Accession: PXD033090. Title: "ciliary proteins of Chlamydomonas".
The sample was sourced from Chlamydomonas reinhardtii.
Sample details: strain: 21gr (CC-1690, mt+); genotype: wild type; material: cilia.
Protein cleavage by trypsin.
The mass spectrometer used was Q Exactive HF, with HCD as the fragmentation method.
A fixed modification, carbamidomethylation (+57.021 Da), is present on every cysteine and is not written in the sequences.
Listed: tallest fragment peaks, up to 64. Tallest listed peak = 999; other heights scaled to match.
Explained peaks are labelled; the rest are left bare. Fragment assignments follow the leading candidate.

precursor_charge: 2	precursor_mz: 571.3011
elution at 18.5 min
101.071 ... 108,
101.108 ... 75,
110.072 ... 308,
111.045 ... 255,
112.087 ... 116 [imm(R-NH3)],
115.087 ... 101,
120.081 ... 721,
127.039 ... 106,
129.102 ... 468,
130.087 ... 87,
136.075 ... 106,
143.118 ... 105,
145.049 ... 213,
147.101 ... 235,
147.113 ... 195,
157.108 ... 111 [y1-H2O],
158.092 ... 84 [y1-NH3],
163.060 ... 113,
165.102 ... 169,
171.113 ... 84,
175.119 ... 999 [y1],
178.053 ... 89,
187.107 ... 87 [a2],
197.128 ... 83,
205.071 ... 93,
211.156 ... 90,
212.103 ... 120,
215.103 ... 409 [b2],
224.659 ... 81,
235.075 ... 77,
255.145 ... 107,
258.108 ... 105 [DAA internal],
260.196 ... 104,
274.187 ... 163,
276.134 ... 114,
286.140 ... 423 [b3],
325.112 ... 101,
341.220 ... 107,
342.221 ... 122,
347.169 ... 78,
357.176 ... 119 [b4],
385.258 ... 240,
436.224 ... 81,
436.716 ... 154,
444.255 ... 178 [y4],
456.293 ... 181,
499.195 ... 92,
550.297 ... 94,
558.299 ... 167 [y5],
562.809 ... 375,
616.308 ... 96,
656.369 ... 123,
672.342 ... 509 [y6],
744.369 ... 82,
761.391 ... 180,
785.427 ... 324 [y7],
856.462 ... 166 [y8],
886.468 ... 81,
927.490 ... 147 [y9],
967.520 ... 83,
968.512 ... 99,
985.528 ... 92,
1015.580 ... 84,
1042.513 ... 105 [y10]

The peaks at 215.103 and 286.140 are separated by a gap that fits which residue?
Here the gap is 71.037, a match for alanine (A) with its residue mass of 71.037.

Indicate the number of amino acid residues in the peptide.
It contains 11 residues.

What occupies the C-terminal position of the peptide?
Arginine (R).

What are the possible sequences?
VDAAINNPATR
How sure: 99%
Not ruled out: nothing close

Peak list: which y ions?
y1, y4, y5, y6, y7, y8, y9 and y10.

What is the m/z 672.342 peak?
The ion observed at m/z 672.342 is y6. It represents the last 6 residues (NNPATR), charge 1+.